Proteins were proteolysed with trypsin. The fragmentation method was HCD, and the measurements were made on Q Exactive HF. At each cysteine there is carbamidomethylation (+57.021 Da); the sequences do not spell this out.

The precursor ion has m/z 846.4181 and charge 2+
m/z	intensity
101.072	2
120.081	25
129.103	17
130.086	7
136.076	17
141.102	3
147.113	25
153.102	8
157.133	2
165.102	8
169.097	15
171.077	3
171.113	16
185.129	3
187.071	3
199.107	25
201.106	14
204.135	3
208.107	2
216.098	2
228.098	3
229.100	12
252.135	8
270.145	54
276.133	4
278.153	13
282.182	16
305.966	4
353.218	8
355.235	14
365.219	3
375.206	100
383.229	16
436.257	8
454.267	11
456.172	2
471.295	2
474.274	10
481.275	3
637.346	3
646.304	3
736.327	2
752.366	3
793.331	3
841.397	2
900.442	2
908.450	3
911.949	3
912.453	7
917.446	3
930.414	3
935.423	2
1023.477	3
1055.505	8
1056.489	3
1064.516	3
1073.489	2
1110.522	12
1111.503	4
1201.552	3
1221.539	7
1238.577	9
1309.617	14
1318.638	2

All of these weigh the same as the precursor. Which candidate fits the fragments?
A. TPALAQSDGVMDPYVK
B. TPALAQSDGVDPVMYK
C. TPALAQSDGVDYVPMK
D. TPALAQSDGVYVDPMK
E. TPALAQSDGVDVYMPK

Option: C; peptide: TPALAQSDGVDYVPMK.

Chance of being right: 99%
Peak assignments: 101.072 (imm(Q)) | 129.103 (y1-18) | 130.086 (y1-17) | 136.076 (imm(Y)) | 141.102 (PA-28 internal) | 147.113 (y1) | 157.133 (AL-28 internal) | 169.097 (PA internal) | 171.113 (a2) | 185.129 (AL internal) | 199.107 (b2) | 201.106 (PM-28 internal) | 216.098 (QS internal) | 229.100 (PM internal) | 252.135 (b3-18) | 270.145 (b3) | 278.153 (y2) | 282.182 (PAL internal) | 353.218 (PALA internal) | 355.235 (a4) | 365.219 (b4-18) | 375.206 (y3) | 383.229 (b4) | 436.257 (b5-18) | 454.267 (b5) | 474.274 (y4) | 481.275 (PALAQ internal) | 637.346 (y5) | 646.304 (y12-18^2) | 752.366 (y6) | 841.397 (b9) | 908.450 (y8) | 1023.477 (y9) | 1055.505 (b11) | 1110.522 (y10) | 1201.552 (b12-17) | 1221.539 (y11-17) | 1238.577 (y11) | 1309.617 (y12)